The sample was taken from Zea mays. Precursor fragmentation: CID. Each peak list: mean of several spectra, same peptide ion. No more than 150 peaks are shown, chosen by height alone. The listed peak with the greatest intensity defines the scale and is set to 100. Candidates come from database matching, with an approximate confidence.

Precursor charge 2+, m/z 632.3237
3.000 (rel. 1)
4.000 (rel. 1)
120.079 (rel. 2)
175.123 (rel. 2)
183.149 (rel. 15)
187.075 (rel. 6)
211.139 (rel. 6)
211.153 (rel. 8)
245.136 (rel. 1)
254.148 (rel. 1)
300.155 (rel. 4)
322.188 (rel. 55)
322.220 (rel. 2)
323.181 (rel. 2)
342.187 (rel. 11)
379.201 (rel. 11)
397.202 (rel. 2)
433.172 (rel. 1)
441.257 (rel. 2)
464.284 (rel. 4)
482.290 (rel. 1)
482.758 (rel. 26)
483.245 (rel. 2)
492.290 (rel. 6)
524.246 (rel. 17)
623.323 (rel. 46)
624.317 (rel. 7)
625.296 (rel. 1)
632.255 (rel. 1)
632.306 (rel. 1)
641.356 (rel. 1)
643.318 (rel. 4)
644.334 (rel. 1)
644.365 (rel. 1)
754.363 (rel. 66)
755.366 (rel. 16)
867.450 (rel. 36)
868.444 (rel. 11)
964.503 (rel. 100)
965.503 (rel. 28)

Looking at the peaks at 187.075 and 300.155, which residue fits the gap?
Observed difference: 113.080. Matching residue: leucine or isoleucine (L/I). Residue mass: 113.084.

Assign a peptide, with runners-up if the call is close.
EGLPLMVSDFR
Estimated probability: 99%

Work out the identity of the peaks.
120.079 = Imm-F, 175.123 = y1, 187.075 = b2, 245.136 = internal LM, 300.155 = b3, 322.188 = y2, 342.187 = internal PLM, 379.201 = b4-H2O, 397.202 = b4, 441.257 = internal PLMV, 482.758 = y8++, 492.290 = b5-H2O, 524.246 = y4, 623.323 = y5, 624.317 = y5 iso1, 641.356 = b6, 643.318 = internal PLMVSD, 754.363 = y6, 755.366 = y6 iso1, 867.450 = y7, 868.444 = y7 iso1, 964.503 = y8, 965.503 = y8 iso1

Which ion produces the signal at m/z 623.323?
m/z 623.323 = y5; the last 5 residues (VSDFR), charge 1+.